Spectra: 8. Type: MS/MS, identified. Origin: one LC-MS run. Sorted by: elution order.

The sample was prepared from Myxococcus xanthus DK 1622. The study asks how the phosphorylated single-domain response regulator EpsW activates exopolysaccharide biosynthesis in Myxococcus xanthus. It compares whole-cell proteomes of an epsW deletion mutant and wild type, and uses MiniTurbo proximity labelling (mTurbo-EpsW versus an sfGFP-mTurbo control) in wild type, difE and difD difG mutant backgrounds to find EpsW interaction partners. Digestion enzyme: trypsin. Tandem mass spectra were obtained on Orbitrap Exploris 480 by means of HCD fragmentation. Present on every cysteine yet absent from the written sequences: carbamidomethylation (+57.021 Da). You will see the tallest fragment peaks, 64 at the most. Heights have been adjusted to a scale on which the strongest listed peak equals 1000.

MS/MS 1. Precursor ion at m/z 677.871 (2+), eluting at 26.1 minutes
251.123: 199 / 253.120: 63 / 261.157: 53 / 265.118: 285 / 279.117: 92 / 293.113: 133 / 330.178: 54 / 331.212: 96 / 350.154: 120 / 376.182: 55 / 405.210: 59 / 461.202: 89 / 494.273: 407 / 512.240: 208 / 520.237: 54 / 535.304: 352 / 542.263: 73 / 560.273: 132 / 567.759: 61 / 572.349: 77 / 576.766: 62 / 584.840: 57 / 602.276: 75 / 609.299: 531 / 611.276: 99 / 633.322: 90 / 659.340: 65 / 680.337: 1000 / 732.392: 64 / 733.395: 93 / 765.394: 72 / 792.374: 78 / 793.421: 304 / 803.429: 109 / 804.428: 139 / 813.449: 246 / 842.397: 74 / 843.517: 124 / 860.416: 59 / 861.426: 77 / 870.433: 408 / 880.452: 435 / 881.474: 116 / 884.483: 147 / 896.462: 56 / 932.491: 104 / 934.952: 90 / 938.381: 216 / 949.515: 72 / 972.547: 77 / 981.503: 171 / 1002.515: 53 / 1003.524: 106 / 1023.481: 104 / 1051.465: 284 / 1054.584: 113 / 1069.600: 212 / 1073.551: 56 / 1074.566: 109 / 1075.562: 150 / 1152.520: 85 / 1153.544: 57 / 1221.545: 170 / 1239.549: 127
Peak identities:
y6: 572.349
y9: 843.517
y10: 972.547
y11: 1069.600
y11 2+: 535.304
y12 2+: 584.840
b5: 512.240
b10-H2O: 949.515
Interpretation: ADVPEGTLALVGGR
Reliability: 0.90
Also possible: none found
Probably mixed in: YESSREEGLTSLADYVGR, 3+, precursor 677.99. Ions: b2 293.113, y4 494.273, y5 609.299, y6 680.337, y7 793.421, y8 880.452, b8 938.381, y9 981.503, b9 1051.465, b10 1152.520, b11 1239.549

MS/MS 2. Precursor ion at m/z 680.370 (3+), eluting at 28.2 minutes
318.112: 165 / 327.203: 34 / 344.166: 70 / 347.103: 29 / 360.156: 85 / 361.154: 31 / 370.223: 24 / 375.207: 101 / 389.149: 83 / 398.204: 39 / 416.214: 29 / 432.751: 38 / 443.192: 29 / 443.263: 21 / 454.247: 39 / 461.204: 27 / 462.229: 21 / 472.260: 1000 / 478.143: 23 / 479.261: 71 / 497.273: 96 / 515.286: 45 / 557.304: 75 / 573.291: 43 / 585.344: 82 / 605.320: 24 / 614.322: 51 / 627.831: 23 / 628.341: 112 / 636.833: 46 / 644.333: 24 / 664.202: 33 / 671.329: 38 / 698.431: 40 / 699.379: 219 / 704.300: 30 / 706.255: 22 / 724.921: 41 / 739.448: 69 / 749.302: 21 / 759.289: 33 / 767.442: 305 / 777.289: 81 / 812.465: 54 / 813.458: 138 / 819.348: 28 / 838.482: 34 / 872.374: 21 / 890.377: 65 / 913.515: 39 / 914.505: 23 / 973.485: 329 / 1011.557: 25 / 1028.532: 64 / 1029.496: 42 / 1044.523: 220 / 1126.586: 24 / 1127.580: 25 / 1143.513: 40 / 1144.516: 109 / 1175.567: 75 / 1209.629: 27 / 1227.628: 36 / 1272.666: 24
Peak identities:
y5: 443.263
y7: 628.341
y8: 699.379
y9: 812.465
y10: 913.515
y11: 1028.532
y13: 1272.666
y13 2+: 636.833
b5: 557.304
b7: 767.442
b8 2+: 432.751
b9: 1011.557
b10: 1126.586
b11: 1227.628
b11 2+: 614.322
y13-H2O 2+: 627.831
b9-H2O 2+: 497.273
b11-H2O: 1209.629
b11-H2O 2+: 605.320
a7: 739.448
PFD internal: 360.156
PFDT internal: 461.204
b10 13C: 1127.580
Interpretation: LRTEGPLPFDTLAANAGAPK
Reliability: 0.90
Also possible: none found

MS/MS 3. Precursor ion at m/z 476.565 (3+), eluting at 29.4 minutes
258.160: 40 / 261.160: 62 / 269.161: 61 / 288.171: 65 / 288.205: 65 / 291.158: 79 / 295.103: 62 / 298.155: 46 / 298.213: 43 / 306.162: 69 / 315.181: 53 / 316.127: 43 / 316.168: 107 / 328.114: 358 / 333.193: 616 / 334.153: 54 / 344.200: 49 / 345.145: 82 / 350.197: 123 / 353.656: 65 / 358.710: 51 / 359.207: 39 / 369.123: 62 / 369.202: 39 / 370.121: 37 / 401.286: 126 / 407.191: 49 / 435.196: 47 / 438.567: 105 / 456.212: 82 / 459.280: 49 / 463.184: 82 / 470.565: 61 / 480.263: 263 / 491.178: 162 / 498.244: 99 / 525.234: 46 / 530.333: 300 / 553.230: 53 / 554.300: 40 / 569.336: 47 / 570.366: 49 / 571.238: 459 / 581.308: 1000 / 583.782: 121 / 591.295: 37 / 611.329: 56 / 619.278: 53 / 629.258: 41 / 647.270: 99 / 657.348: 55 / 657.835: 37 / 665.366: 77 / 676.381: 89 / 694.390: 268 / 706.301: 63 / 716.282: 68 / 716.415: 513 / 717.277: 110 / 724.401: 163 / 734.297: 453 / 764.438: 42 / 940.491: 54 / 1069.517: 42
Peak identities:
y2: 333.193
y3: 480.263
y4: 581.308
y4 2+: 291.158
y5: 694.390
b4: 456.212
b5: 571.238
b6: 734.297
y2-H2O: 315.181
y2-NH3: 316.168
y5-H2O: 676.381
y8-H2O: 1069.517
y9-H2O 2+: 583.782
b5-H2O: 553.230
b6-H2O: 716.282
b6-NH3: 717.277
a6: 706.301
precursor-H2O 3+: 470.565
FW-CO internal: 306.162
PDD internal: 328.114
FW internal: 334.153
PDDY internal: 491.178
Interpretation: DKPDDYLTFWK
Reliability: 0.99
Also possible: none found

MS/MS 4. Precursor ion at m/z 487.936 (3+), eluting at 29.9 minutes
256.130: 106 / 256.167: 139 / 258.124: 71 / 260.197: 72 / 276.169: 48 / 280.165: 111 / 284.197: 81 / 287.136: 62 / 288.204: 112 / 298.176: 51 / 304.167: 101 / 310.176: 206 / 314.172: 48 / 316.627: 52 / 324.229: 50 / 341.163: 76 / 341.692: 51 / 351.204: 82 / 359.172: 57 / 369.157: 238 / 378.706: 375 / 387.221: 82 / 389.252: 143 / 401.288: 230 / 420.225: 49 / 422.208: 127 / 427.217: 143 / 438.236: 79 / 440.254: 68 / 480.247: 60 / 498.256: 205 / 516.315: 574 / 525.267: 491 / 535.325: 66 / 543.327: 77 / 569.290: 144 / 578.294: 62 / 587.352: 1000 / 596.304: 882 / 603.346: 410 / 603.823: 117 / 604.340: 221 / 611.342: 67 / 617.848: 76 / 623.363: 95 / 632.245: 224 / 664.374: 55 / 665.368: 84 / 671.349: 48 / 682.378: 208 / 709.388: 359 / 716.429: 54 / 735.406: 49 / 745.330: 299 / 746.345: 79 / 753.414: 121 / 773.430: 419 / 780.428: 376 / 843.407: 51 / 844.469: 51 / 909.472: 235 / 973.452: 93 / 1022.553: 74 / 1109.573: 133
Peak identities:
y2: 310.176
y3: 438.236
y4: 525.267
y5: 596.304
y6: 709.388
y7: 780.428
y8: 909.472
y9: 1022.553
y11 2+: 603.823
b3: 256.167
b5: 440.254
b7: 682.378
b8: 753.414
y3-H2O: 420.225
y5-H2O: 578.294
b6-H2O: 535.325
b7-H2O: 664.374
b8-H2O: 735.406
APS internal: 256.130
PSI-H2O internal: 280.165
ASQ internal: 287.136
PSI internal: 298.176
IEA internal: 314.172
PSIE internal: 427.217
PSIEA internal: 498.256
PSIEAL internal: 611.342
Interpretation: AIAPSIEALASQYK
Reliability: 0.99
Also possible: none found
Probably mixed in: MNRDDLLDVLTR, 3+, precursor 487.59. Ions: y2 276.169, y3 389.252, y5 603.346, b5 632.245, y6 716.429, b6 745.330

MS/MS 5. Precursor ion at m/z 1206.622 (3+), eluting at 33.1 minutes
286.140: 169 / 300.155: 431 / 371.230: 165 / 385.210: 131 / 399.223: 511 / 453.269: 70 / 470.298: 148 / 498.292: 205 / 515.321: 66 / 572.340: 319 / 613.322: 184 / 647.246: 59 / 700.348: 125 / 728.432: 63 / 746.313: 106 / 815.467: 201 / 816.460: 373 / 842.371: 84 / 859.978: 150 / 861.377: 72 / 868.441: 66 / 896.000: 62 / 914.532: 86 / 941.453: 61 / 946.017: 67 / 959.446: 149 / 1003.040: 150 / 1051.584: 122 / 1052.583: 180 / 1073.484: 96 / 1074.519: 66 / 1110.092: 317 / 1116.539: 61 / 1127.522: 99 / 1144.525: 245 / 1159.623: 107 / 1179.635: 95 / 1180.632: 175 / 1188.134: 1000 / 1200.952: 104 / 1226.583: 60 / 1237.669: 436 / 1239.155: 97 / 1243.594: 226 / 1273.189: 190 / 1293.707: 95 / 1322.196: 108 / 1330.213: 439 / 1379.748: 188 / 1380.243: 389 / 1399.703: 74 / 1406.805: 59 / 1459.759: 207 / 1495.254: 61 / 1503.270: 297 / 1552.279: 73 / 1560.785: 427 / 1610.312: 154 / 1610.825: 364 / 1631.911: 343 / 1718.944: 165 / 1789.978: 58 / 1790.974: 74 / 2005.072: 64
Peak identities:
y5: 515.321
y6: 572.340
y8: 728.432
y9: 815.467
y10: 914.532
y11: 1051.584
y12: 1180.632
y13: 1293.707
y14: 1406.805
y16: 1631.911
y16 2+: 816.460
y17: 1718.944
y17 2+: 859.978
y18: 1789.978
y19 2+: 946.017
y20: 2005.072
y20 2+: 1003.040
y21 2+: 1052.583
y22 2+: 1110.092
y23 2+: 1159.623
y24 2+: 1188.134
y25 2+: 1237.669
y26 2+: 1273.189
y27 2+: 1330.213
y28 2+: 1379.748
y29 2+: 1459.759
y30 2+: 1503.270
y31 2+: 1560.785
y32 2+: 1610.312
b3: 300.155
b4: 399.223
b5: 498.292
b6: 613.322
b7: 700.348
b9: 959.446
b10: 1073.484
b11: 1144.525
b12: 1243.594
b14: 1399.703
b31 2+: 1552.279
y24-NH3 2+: 1179.635
b8-H2O: 842.371
b9-H2O: 941.453
b12-NH3: 1226.583
a4: 371.230
a5: 470.298
a11: 1116.539
precursor-NH3 3+: 1200.952
GEV internal: 286.140
GEVV internal: 385.210
y28 2+ 13C: 1380.243
y32 2+ 13C: 1610.825
y18 13C: 1790.974
Interpretation: LGEVVDSCVNAVGVDVNTASPQLLEHVSGVGPSLAK
Reliability: 0.99
Also possible: none found

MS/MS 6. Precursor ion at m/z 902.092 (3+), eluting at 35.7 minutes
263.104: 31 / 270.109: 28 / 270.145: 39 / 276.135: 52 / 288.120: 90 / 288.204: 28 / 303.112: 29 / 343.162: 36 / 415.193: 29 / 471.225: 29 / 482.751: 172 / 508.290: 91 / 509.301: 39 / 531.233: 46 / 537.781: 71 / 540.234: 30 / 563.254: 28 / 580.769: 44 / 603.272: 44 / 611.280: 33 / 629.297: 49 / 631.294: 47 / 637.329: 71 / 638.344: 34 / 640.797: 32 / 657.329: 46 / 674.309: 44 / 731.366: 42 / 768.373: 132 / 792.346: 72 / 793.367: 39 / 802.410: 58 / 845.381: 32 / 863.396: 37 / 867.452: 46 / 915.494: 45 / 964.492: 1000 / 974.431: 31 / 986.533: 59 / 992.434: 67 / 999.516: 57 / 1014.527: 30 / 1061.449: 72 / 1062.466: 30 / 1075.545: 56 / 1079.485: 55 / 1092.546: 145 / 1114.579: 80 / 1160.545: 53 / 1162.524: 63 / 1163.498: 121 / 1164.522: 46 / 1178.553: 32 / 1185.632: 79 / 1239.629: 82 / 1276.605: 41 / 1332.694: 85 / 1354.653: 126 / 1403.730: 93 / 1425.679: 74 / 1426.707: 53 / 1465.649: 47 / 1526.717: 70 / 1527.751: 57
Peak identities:
y4: 508.290
y5: 637.329
y6: 768.373
y7: 867.452
y8: 964.492
y8 2+: 482.751
y9: 1092.546
y10: 1239.629
y11: 1354.653
y12: 1425.679
y13: 1526.717
b3: 343.162
b4: 471.225
b6: 629.297
b7: 792.346
b8: 863.396
b9: 992.434
b10: 1079.485
b11: 1178.553
b14: 1465.649
y9-NH3: 1075.545
y9-H2O 2+: 537.781
b6-H2O: 611.280
b8-H2O: 845.381
b9-H2O: 974.431
b10-H2O: 1061.449
b11-H2O: 1160.545
DF internal: 263.104
AES-H2O internal: 270.109
FQ internal: 276.135
AES internal: 288.120
Interpretation: VQDQGTYAESVTADFQPVMEGLYR
Reliability: 0.99
Also possible: none found

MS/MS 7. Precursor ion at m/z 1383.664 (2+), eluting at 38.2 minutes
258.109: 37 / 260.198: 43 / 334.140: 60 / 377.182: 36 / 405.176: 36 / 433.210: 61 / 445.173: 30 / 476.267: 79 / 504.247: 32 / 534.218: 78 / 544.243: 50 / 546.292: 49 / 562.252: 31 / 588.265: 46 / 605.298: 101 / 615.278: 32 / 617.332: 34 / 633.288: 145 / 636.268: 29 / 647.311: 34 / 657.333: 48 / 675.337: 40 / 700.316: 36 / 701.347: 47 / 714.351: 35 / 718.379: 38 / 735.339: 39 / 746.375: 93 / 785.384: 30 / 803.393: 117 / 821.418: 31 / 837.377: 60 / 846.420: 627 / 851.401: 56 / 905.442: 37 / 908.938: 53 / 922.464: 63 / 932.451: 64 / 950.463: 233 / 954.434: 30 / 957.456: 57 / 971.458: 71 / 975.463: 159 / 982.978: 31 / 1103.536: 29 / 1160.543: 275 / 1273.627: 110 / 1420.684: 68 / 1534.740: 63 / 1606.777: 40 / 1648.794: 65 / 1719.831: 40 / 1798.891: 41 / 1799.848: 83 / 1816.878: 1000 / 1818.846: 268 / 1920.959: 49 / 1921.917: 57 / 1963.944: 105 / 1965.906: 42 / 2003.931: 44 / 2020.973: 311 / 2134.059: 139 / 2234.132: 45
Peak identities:
y2: 260.198
y4: 476.267
y8: 846.420
y9: 975.463
y10: 1103.536
y11: 1160.543
y12: 1273.627
y13: 1420.684
y14: 1534.740
y15: 1648.794
y16: 1719.831
y17: 1816.878
y17 2+: 908.938
y18: 1963.944
y19: 2020.973
y20: 2134.059
b3: 258.109
b4: 405.176
b5: 534.218
b6: 633.288
b7: 746.375
b8: 803.393
b9: 950.463
b15: 1606.777
y9-H2O: 957.456
y16-H2O 2+: 851.401
y17-NH3: 1799.848
y19-NH3: 2003.931
b6-H2O: 615.278
b8-H2O: 785.384
b9-H2O: 932.451
a4: 377.182
a7: 718.379
a9: 922.464
EGF internal: 334.140
GFEV internal: 433.210
PANNFL internal: 657.333
Interpretation: AEGFEVLGFPANNFLGQEPGSESEIK
Reliability: 0.99
Also possible: none found

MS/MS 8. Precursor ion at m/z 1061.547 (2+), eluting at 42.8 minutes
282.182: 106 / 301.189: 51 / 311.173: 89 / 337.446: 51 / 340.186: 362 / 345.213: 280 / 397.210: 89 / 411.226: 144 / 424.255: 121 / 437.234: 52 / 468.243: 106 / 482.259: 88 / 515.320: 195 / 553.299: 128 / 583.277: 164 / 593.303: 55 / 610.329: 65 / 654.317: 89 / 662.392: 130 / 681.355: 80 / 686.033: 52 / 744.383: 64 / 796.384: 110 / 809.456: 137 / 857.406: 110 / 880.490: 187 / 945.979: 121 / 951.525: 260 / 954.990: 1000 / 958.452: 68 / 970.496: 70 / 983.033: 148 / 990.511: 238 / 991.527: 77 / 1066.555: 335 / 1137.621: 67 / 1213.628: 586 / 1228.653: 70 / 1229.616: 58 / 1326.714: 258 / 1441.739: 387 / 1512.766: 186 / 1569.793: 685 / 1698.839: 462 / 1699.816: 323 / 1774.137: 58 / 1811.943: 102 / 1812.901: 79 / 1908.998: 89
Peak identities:
y3: 345.213
y5: 515.320
y6: 662.392
y7: 809.456
y8: 880.490
y9: 951.525
y10: 1066.555
y11: 1213.628
y12: 1326.714
y13: 1441.739
y14: 1512.766
y15: 1569.793
y16: 1698.839
y17: 1811.943
y18: 1908.998
y18 2+: 954.990
y19 2+: 990.511
b4: 311.173
b5: 424.255
b6: 553.299
b7: 610.329
b8: 681.355
b9: 796.384
y18-H2O 2+: 945.979
API internal: 282.182
PIE internal: 340.186
PIEG internal: 397.210
APIE internal: 411.226
PIEGA internal: 468.243
PIEGAD internal: 583.277
Interpretation: AAAPIEGADLFDAAFFGITPK
Reliability: 0.99
Also possible: none found